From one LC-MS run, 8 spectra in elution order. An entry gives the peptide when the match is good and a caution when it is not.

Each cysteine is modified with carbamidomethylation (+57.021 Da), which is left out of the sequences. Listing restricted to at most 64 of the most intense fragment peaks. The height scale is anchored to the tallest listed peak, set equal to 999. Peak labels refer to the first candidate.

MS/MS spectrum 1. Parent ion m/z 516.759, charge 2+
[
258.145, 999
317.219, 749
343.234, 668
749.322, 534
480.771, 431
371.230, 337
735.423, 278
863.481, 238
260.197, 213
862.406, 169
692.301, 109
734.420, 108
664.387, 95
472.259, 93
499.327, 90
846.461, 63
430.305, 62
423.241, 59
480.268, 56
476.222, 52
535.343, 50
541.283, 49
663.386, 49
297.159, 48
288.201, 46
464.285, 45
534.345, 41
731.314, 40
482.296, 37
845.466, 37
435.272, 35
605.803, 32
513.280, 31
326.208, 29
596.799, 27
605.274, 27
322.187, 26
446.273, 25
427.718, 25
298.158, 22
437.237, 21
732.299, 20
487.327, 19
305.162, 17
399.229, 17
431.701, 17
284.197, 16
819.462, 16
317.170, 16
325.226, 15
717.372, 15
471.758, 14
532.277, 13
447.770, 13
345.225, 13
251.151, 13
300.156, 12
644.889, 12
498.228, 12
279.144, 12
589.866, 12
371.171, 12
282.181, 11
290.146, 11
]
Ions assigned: 749.322 (y6), 862.406 (y7), 692.301 (y5), 476.222 (y3), 731.314 (y6-H2O), 605.274 (y4), 732.299 (y6-NH3), 284.197 (b3), 290.146 (y2)
Candidates:
  GLIGSEWDR - high, 99%
Calculated monoisotopic mass: 1031.5036 Da
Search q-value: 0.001
Source protein: Pentapeptide repeat protein (MXAN_5913, Q1CZX3)
Taxon: Myxococcus xanthus
Residues the ladder does not order: G1-L2, D8-R9

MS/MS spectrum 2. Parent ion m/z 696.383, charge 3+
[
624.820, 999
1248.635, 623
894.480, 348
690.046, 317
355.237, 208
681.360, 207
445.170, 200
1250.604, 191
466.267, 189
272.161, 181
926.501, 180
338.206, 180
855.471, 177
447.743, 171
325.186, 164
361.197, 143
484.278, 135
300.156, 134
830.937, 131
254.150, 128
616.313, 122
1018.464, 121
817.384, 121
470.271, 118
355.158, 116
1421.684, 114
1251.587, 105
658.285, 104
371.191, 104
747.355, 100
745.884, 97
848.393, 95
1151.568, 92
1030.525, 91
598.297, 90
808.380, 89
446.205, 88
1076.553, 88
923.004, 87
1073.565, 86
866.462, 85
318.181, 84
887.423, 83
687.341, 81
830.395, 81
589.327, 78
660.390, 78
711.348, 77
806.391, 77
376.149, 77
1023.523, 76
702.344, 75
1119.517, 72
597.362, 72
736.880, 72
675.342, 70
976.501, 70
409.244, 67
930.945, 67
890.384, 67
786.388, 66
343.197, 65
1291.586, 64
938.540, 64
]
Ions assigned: 624.820 (y12(2+)), 1248.635 (y12), 894.480 (y8), 690.046 (precursor-H2O(3+)), 355.237 (b3), 681.360 (y13(2+)), 466.267 (b5-NH3), 338.206 (b3-NH3), 447.743 (y8(2+)), 300.156 (int(GLE)), 830.937 (y16(2+)), 616.313 (y12-NH3(2+)), 371.191 (int(AGLE)), 745.884 (y14(2+)), 1151.568 (y11), 1076.553 (y10-H2O), 923.004 (y18(2+)), 866.462 (y17(2+)), 589.327 (y5), 1023.523 (y9), 736.880 (y14-H2O(2+)), 409.244 (b4-NH3)
Candidates:
  QLLAGLELPGAEPHAEALTR with an M+1 precursor - fairly high, 95%
Calculated monoisotopic mass: 2085.1219 Da
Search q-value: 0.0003
Source protein: Bacterial transcriptional activator domain-containing protein (MXAN_3497, Q1D6N2)
Taxon: Myxococcus xanthus
Residues the ladder does not order: Q1-L2, G5-L6, G10-A11, P13-A15, E16-R20

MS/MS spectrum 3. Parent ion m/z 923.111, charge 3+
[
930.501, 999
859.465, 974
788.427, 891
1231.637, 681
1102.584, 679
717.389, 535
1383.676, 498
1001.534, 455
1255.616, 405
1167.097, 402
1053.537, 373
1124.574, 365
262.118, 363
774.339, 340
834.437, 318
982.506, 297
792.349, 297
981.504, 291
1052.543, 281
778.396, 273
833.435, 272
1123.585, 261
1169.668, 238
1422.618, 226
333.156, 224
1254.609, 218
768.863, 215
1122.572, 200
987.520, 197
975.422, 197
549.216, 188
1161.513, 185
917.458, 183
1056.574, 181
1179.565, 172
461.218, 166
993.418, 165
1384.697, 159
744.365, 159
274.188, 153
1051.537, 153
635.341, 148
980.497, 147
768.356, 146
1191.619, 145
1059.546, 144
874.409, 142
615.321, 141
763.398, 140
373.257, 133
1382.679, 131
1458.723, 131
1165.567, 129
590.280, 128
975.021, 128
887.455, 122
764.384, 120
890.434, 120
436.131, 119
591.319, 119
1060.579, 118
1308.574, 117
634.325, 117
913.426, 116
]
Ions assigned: 930.501 (y9), 859.465 (y8), 788.427 (y7), 1231.637 (y12), 1102.584 (y11), 717.389 (y6), 1001.534 (y10), 262.118 (int(FN)), 774.339 (b8-H2O), 792.349 (b8), 1422.618 (b15), 333.156 (int(AFN)), 549.216 (b5), 1161.513 (b13), 993.418 (b11), 274.188 (y2), 373.257 (y3), 887.455 (y17(2+)), 436.131 (b4), 1308.574 (b14)
Candidates:
  SGMCLGSVGGSPAFNIETAAAANTEVVR with an M+1 precursor - high, 99%
Calculated monoisotopic mass: 2765.3113 Da
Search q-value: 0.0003
Source protein: Roadblock/LAMTOR2 domain-containing protein (MXAN_0803, Q1DE57)
Taxon: Myxococcus xanthus
Residues the ladder does not order: S1-C4, G6-V8, G9-S11, P12-A13, N23-E25, V27-R28

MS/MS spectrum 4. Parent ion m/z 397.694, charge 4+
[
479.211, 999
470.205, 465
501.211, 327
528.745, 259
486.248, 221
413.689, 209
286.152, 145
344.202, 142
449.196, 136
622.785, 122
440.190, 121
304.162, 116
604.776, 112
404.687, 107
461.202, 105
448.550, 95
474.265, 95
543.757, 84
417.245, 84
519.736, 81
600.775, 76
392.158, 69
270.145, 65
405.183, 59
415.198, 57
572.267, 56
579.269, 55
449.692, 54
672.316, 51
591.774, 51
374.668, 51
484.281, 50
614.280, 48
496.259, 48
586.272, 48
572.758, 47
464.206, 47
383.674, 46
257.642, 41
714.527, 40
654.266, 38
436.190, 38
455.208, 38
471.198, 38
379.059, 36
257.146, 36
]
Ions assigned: no assignments
Candidates: unidentified

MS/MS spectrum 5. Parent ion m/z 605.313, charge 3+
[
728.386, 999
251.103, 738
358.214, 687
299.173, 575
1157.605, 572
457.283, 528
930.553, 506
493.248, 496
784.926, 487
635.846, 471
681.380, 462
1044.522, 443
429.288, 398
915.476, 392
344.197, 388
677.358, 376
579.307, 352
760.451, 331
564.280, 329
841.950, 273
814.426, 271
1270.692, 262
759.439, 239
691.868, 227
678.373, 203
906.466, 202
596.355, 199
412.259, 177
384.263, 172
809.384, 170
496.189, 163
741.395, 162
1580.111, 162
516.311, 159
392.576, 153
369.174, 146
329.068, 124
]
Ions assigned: 728.386 (y13(2+)), 299.173 (int(IGQ)), 1157.605 (y10), 784.926 (y14(2+)), 635.846 (y11(2+)), 1044.522 (y9), 915.476 (y8), 677.358 (y6), 579.307 (y10(2+)), 564.280 (y5), 841.950 (y15(2+)), 814.426 (y7), 1270.692 (y11), 412.259 (int(IGQI))
Candidates:
  MNIGQILETHLGW[+31.9898]AAK - fairly high, 85%
Calculated monoisotopic mass: 1812.9193 Da
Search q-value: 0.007
Source protein: DNA-directed RNA polymerase subunit beta (rpoB, Q1D7U3)
Taxon: Myxococcus xanthus
Residues the ladder does not order: G4-Q5, G12-K16

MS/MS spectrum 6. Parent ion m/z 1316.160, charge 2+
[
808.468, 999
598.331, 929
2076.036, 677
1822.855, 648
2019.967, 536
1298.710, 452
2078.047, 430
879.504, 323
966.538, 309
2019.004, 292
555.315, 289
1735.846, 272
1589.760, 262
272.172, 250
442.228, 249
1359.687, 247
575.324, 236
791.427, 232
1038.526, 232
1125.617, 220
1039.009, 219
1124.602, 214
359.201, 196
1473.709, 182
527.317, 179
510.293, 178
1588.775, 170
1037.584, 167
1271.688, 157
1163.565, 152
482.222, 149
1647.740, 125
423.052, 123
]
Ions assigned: 808.468 (b8), 598.331 (y6), 2076.036 (y21), 1822.855 (b18), 879.504 (y9), 966.538 (y10), 2019.004 (y20), 555.315 (b5), 1735.846 (y17), 272.172 (y2), 442.228 (int(LDNV)), 791.427 (b8-NH3), 1038.526 (y21(2+)), 1124.602 (y12), 359.201 (y3), 1473.709 (y15), 527.317 (a5), 1588.775 (y16), 1037.584 (y11), 1271.688 (y13), 1647.740 (b16-NH3)
Candidates:
  LLDNVGPVSFDDSFSASAPLPAASPR with an M+1 precursor - high, 99%
Calculated monoisotopic mass: 2629.3024 Da
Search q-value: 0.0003
Source protein: FHA/GAF domain protein (MXAN_6571, Q1CY30)
Taxon: Myxococcus xanthus
Residues the ladder does not order: L1-V5, P7-V8, D12-S13, P19-L20, P21-A23, P25-R26

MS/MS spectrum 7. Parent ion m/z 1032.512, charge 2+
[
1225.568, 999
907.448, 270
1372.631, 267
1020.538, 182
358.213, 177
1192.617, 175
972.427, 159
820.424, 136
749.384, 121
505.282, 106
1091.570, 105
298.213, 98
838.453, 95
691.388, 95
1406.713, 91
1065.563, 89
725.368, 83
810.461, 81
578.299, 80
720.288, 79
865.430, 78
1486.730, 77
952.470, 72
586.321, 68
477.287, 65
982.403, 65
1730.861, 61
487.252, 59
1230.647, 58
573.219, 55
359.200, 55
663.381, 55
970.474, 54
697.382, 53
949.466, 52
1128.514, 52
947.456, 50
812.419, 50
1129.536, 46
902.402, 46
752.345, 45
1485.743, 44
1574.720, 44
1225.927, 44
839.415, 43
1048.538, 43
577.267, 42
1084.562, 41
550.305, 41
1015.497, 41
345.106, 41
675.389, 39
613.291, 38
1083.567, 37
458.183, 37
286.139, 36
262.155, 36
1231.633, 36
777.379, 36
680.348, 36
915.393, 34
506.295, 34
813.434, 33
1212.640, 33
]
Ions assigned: 1225.568 (y12), 1372.631 (y13), 358.213 (int(PFL)), 972.427 (y9), 505.282 (int(PFLF)), 838.453 (b7), 691.388 (b6), 810.461 (a7), 578.299 (b5), 865.430 (y16(2+)), 1128.514 (y11), 752.345 (y7), 1485.743 (y14), 550.305 (a5), 613.291 (y12(2+)), 915.393 (y8)
Candidates:
  IGYPFLFPGVGYGGSCFPK with an M+1 precursor - fairly high, 90%
Calculated monoisotopic mass: 2062.0023 Da
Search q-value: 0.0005
Source protein: UDP-glucose 6-dehydrogenase (MXAN_1048, Q1DDG4)
Taxon: Myxococcus xanthus
Residues the ladder does not order: I1-Y3, P4-F5, G9-V10, G13-K19

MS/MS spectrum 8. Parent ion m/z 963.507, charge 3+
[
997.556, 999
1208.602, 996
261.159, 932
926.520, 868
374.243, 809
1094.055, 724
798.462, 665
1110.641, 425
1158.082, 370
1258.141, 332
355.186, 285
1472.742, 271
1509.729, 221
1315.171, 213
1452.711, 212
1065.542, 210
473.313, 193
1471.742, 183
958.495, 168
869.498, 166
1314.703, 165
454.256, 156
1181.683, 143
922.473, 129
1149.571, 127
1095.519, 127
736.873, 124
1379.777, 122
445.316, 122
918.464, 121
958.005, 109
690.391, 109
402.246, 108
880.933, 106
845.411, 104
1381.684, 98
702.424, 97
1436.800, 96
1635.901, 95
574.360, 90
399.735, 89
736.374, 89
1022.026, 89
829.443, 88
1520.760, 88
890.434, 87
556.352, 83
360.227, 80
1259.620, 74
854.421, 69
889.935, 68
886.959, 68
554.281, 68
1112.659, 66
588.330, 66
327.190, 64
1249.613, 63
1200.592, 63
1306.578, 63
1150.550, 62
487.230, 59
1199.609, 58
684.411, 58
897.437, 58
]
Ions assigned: 997.556 (y10), 1208.602 (y26(2+)), 261.159 (b2), 926.520 (y9), 374.243 (b3), 1094.055 (y24(2+)), 798.462 (y7), 1110.641 (y11), 1158.082 (y25(2+)), 1258.141 (y27(2+)), 1509.729 (b16), 1452.711 (b15), 1065.542 (y23(2+)), 473.313 (b4), 869.498 (y8), 1181.683 (y12), 922.473 (y20(2+)), 1149.571 (y25-NH3(2+)), 1379.777 (y14), 445.316 (a4), 958.005 (y21(2+)), 690.391 (y14(2+)), 402.246 (y4), 1381.684 (b14), 702.424 (b6), 1436.800 (y15), 1635.901 (y18), 574.360 (b5), 399.735 (y7(2+)), 1022.026 (y22(2+)), 829.443 (b8-NH3), 556.352 (b5-H2O), 360.227 (int(FLV)), 886.959 (y19(2+)), 588.330 (y5), 1249.613 (y27-NH3(2+)), 1199.609 (y26-H2O(2+)), 684.411 (b6-H2O)
Candidates:
  LFLVTQGSQAADGAAGPTAIAGAPLWGLGR with a sodium ion in place of a proton (+21.982 Da); the site is not settled - fairly high, 90%
Source protein: Polyketide synthase type I (MXAN_4300, Q1D4E8)
Taxon: Myxococcus xanthus

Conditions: Species: Myxococcus xanthus DK 1622. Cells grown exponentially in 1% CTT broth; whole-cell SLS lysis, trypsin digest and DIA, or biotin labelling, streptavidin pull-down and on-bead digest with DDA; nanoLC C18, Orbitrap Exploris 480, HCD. Experimental condition: strain: DK1622 background; material: cells. Proteins were subjected to digestion with trypsin. How were the spectra acquired? On Orbitrap Exploris 480, using HCD.